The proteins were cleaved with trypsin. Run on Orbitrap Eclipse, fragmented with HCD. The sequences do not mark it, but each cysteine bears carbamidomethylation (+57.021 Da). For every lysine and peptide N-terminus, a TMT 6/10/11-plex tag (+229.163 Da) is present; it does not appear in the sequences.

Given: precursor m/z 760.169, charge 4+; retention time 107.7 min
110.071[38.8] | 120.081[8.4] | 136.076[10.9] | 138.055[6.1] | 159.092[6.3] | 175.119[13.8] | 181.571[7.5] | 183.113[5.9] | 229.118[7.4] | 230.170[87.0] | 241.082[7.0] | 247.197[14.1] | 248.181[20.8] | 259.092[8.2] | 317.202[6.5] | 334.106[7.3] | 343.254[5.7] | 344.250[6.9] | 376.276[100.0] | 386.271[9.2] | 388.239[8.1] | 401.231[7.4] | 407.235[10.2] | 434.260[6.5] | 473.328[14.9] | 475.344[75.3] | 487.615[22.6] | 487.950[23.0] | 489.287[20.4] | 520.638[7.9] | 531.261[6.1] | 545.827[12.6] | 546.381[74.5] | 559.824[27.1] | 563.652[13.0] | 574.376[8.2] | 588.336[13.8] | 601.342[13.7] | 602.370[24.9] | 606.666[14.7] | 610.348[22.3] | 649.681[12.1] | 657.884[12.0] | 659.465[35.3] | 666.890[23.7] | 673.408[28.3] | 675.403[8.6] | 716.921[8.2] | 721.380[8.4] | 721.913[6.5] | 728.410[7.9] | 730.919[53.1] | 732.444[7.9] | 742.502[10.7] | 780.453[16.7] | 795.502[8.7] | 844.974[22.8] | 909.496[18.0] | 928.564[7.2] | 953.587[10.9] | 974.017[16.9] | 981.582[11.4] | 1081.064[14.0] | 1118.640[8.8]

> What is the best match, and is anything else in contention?
RPIAQWHTLQVEEEVDAM(+15.99)LAVK
Confidence: firm
Next best: none

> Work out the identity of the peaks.
110.071  immonium H
159.092  immonium W
229.118  int VE
230.170  intact tag
241.082  int EE-18
259.092  int EE
334.106  int DAM(+15.99)
376.276  y1
386.271  b1
407.235  b8^3
475.344  y2
487.615  b10^3
487.950  b10^3 M+1
520.638  b11^3
546.381  y3
559.824  b7^2
563.652  b12^3
601.342  b8-18^2
606.666  b13^3
610.348  b8^2
649.681  b14^3
657.884  b9-18^2
659.465  y4
666.890  b9^2
721.913  b10-18^2
730.919  b10^2
742.502  y5-64
780.453  b11^2
795.502  b5
844.974  b12^2
909.496  b13^2
928.564  y7-64
953.587  a6
974.017  b14^2
981.582  b6
1081.064  b16^2
1118.640  b7

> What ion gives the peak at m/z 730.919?
The ion at m/z 730.919 is b10^2, corresponding to the first 10 residues (RPIAQWHTLQ), charge 2+.

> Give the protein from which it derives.
Synaptotagmin-1 (Syt1, P46096), residues 399 to 420.